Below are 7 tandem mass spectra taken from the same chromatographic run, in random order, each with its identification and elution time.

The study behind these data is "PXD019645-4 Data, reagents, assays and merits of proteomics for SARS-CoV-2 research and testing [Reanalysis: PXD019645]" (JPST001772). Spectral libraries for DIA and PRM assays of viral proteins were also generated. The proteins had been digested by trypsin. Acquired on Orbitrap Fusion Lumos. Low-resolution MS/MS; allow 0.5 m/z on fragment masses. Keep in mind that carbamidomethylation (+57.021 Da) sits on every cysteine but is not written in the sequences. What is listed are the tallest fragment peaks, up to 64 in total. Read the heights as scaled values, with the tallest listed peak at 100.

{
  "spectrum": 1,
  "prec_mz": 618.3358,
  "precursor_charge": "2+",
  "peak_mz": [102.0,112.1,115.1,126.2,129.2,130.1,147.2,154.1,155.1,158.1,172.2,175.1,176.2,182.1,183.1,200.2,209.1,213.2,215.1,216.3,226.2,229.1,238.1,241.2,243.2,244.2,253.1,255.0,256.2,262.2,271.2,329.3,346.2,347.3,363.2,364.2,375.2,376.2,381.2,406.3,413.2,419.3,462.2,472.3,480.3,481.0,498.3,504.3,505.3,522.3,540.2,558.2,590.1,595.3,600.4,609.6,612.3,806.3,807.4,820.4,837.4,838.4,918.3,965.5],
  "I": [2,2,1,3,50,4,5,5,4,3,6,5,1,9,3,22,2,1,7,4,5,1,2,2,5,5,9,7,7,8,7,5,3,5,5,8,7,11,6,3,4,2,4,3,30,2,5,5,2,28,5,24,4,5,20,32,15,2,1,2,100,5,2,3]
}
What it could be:
1) QAAKPQPWGPR [99%]
Matched peaks:
ion	m/z
y7	837.4
p-H2O++	609.6
b10-H2O++	522.3
b2	200.2
y5	612.3
b2-H2O	182.1
b3-H2O	253.1
y2-NH3	255.0
b3	271.2
a2	172.2
b4-H2O	381.2
y1	175.1
y4-NH3	498.3
y5-NH3	595.3
a3	243.2
y7 M+1	838.4
y3	329.3
y1-NH3	158.1
y8	965.5
y7-NH3	820.4
RT: 4.6 min

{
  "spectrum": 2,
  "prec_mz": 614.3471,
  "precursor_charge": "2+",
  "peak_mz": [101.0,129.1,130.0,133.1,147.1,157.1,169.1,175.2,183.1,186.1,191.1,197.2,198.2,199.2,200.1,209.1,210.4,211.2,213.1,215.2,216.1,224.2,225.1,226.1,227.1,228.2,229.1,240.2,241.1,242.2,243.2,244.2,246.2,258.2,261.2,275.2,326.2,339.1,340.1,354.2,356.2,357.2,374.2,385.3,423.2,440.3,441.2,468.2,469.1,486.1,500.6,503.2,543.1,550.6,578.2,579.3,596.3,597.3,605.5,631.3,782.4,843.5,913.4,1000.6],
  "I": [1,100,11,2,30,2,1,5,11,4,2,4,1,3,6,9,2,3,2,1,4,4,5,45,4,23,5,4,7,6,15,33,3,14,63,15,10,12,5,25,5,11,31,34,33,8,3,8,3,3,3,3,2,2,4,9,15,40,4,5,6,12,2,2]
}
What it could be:
1) KVSMGKPDPLR [99%]
Matched peaks:
ion	m/z
y5	597.3
y3	385.3
y6-H2O++	354.2
b2	228.2
b8	843.5
y5-H2O	579.3
a2	200.1
y7	782.4
b6	631.3
y1	175.2
p-H2O++	605.5
b2-NH3	211.2
b5-NH3	486.1
b5	503.2
y9	1000.6
y8	913.4
y1-H2O	157.1
RT: 4.6 min

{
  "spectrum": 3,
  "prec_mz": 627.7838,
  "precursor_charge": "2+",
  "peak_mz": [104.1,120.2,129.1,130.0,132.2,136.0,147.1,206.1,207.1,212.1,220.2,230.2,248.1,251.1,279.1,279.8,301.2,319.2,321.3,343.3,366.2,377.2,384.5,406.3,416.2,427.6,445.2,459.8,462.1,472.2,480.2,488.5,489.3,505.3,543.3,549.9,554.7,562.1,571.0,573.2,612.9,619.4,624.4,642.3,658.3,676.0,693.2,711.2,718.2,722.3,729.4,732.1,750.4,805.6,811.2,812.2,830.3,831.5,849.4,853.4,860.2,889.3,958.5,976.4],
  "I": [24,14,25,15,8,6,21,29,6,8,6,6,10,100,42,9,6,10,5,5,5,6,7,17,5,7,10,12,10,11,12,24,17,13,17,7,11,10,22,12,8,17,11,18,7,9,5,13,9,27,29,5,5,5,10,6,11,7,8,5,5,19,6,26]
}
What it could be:
1) MFSCSHVSATK [99%]
Matched peaks:
ion	m/z
a2	251.1
b2	279.1
y7	729.4
a6	722.3
y9	976.4
y1-H2O	129.1
y1	147.1
y8	889.3
y6	642.3
y4	406.3
F immonium	120.2
y5	505.3
b10++	554.7
y8++	445.2
y3	319.2
y2	248.1
b7	849.4
y3-H2O	301.2
y9-H2O	958.5
y2-H2O	230.2
b3	366.2
RT: 4.5 min

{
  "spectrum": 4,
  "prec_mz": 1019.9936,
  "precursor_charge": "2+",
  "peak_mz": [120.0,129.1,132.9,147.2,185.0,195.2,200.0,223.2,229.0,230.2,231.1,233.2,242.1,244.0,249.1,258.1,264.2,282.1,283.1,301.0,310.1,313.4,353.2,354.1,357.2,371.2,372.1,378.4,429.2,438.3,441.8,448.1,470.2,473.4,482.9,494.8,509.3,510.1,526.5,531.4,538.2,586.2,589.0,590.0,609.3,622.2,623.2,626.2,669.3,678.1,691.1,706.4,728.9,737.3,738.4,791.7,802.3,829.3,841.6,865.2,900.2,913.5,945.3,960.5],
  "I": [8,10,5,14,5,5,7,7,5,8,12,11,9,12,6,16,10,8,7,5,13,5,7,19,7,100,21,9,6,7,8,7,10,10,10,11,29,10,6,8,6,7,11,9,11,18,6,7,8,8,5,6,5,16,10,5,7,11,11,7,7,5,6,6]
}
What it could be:
1) CPLAM[Oxidation]TEELLQDLAQYK [99%]
Matched peaks:
ion	m/z
b3	371.2
y4	509.3
b3 M+1	372.1
y5	622.2
y6	737.3
b2	258.1
y1	147.2
y2	310.1
b5	589.0
y4 M+1	510.1
y6 M+1	738.4
y1-H2O	129.1
a2	230.2
b3-H2O	353.2
y3	438.3
y8-H2O	960.5
y5 M+1	623.2
a1	132.9
RT: 16.4 min

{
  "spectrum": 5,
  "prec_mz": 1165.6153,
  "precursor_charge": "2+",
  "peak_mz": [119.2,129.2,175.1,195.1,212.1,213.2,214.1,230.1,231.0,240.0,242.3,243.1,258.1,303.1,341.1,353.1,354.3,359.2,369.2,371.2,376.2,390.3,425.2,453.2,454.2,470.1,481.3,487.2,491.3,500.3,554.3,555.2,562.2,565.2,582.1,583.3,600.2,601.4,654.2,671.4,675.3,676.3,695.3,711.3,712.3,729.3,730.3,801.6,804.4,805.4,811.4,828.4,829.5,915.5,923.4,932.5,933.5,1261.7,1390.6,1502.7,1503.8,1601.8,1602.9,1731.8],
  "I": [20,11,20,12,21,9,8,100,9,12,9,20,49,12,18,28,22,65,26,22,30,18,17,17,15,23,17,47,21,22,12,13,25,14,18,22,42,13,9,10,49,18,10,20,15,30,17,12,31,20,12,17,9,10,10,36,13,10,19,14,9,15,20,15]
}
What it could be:
1) TQEQLEVLESLKQELATSQR [99%]
Matched peaks:
ion	m/z
b2	230.1
b3	359.2
y6	675.3
b4	487.2
b5	600.2
y8	932.5
y7	804.4
b6	729.3
y5	562.2
b4-NH3	470.1
b5-NH3	583.3
y4	491.3
b2-H2O	212.1
b6-H2O	711.3
y1	175.1
y7 M+1	805.4
y6 M+1	676.3
b3-H2O	341.1
y3	390.3
b7	828.4
b6 M+1	730.3
y14	1601.8
y13	1502.7
b5 M+1	601.4
y8 M+1	933.5
b7-NH3	811.4
y2	303.1
y14++	801.6
y12++	695.3
y8-NH3	915.5
b8-H2O	923.4
b7 M+1	829.5
y13 M+1	1503.8
RT: 13.6 min

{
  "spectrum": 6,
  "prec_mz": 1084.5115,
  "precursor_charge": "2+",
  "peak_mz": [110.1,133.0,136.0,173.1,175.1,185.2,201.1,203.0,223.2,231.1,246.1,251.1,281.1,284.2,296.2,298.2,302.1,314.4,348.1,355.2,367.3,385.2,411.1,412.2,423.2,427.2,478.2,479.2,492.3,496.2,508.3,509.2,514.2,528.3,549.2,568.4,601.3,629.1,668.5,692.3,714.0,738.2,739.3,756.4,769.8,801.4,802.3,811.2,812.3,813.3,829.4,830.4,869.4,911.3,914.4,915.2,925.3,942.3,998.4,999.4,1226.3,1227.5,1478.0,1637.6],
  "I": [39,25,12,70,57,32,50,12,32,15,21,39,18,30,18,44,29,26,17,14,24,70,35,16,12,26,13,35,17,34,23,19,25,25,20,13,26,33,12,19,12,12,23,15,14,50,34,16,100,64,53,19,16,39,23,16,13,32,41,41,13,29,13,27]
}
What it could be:
1) SLTTECHLLDSVGSCYVAR [99%]
Matched peaks:
ion	m/z
y7	812.3
a2	173.1
b4-H2O	385.2
y7 M+1	813.3
y1	175.1
b7	829.4
b2	201.1
y9	998.4
H immonium	110.1
y8	911.3
b8	942.3
b3-H2O	284.2
b3	302.1
b5-H2O	514.2
b9++	528.3
y4	508.3
a8	914.4
y13++	739.3
y2	246.1
b6	692.3
b7 M+1	830.4
b7-H2O	811.2
y6-NH3	738.2
Y immonium	136.0
RT: 11.1 min

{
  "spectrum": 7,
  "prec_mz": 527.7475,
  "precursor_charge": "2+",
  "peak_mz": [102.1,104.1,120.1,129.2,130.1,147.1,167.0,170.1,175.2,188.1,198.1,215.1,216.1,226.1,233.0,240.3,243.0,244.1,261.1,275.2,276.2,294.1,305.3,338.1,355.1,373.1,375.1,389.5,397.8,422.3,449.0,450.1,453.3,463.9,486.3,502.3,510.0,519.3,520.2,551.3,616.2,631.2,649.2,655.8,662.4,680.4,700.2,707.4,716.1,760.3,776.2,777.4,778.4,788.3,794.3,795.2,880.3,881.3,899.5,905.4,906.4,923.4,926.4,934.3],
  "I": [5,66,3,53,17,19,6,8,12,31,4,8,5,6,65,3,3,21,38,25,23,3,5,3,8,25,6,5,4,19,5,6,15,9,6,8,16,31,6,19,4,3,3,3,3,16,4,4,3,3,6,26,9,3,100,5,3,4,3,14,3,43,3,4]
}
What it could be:
1) MENEEFKK [99%]
Matched peaks:
ion	m/z
y6	794.3
a2	233.0
y1-H2O	129.2
y7	923.4
b2	261.1
y6-NH3	777.4
y2	275.2
y3	422.3
y1	147.1
y4	551.3
y5	680.4
y7-H2O++	453.3
y7-H2O	905.4
y6-NH3 M+1	778.4
b3	375.1
y6 M+1	795.2
y6++	397.8
b5-NH3	616.2
y5-H2O	662.4
b2-H2O	243.0
F immonium	120.1
RT: 3.3 min